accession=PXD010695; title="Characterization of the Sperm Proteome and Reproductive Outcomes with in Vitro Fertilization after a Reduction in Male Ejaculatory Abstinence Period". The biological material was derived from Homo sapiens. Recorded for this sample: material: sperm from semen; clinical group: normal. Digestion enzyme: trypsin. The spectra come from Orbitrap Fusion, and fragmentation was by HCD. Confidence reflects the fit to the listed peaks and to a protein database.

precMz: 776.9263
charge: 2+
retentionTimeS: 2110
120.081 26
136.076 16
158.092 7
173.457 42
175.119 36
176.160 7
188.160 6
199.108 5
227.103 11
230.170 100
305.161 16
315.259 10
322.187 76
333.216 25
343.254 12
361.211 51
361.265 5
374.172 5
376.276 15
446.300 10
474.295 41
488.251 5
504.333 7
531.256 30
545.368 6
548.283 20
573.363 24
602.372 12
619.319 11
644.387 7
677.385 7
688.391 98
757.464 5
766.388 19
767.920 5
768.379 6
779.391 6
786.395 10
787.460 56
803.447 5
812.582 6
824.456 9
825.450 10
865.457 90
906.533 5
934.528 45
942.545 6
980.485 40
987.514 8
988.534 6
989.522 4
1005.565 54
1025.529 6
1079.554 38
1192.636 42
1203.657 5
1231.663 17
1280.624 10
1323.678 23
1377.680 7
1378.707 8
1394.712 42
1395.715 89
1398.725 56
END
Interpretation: [TMT6plex]-MLVDVFAPEFR
Match confidence: high, 99%
Modifications: a TMT 6/10/11-plex tag on the N-terminus
Formula: C70[13C]4H114N15[15N]O18S
Explained intensity: 68%
Fragment ions:
175.119 → y(1)
322.187 → y(2)
548.283 → y(4)
619.319 → y(5)
766.388 → y(6)
865.457 → y(7)
980.485 → y(8)
1079.554 → y(9)
1192.636 → y(10)
361.211 → b(1)
474.295 → b(2)
573.363 → b(3)
688.391 → b(4)
787.460 → b(5)
934.528 → b(6)
1005.565 → b(7)
1231.663 → b(9)
158.092 → y(1)-NH3
305.161 → y(2)-NH3
531.256 → y(4)-NH3
333.216 → a(1)
446.300 → a(2)
545.368 → a(3)
906.533 → a(6)
767.920 → p-H2O 2+
199.108 → internal-PE-CO
227.103 → internal-PE
374.172 → internal-PEF
120.081 → Imm-F
230.170 → whole tag